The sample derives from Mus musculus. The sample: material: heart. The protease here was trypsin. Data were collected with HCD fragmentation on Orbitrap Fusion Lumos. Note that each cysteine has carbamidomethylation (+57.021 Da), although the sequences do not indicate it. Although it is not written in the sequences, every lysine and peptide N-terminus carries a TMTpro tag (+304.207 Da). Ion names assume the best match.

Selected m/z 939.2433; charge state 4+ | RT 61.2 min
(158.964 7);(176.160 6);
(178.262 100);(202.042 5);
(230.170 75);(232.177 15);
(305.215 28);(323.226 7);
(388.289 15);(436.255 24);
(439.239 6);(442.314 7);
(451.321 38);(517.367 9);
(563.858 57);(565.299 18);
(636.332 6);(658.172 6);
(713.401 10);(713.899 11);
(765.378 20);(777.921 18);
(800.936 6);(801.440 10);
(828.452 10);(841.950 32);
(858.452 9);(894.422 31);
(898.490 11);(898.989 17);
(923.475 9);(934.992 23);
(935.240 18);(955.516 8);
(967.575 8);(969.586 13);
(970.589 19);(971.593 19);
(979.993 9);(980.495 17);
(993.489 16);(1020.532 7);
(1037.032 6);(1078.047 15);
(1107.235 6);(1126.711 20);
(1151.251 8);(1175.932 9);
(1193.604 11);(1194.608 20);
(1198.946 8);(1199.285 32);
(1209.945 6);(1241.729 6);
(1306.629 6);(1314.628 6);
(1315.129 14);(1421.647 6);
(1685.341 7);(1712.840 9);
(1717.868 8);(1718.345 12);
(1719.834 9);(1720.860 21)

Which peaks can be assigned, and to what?
- y5^2, 563.858
- y1, 451.321
- b9^2, 841.950
- b5, 894.422
- tag ion, 305.215
- b1, 436.255
- precursor-17^4, 934.992
- b4, 765.378
- y5, 1126.711
- precursor-17^4 iso1, 935.240
- b8^2, 777.921
- b2, 565.299
- b10^2 iso1, 898.989
- y12^2 iso1, 980.495
- b6, 993.489
- b17^2 iso1, 1315.129
- b10^2, 898.490
- b7^2 iso1, 713.899
- b7^2, 713.401
- y9^2 iso1, 801.440
- y12^2, 979.993
- y10^2, 858.452
- b11^2, 955.516
- y2^2, 442.314
- y9^2, 800.936
- y6, 1241.729
- b17^2, 1314.628
- b3, 636.332

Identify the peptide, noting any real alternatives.
MEAEEVKEQINEDTEEDGGEKK
P(correct): 99%

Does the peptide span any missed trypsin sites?
2, located after K7 and K21.

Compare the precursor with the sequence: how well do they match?
m/z calculated: 939.2425. Resulting error: +0.9 ppm.

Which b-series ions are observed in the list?
b1, b2, b3, b4, b5, b6, b7, b8, b9, b10, b11 and b17.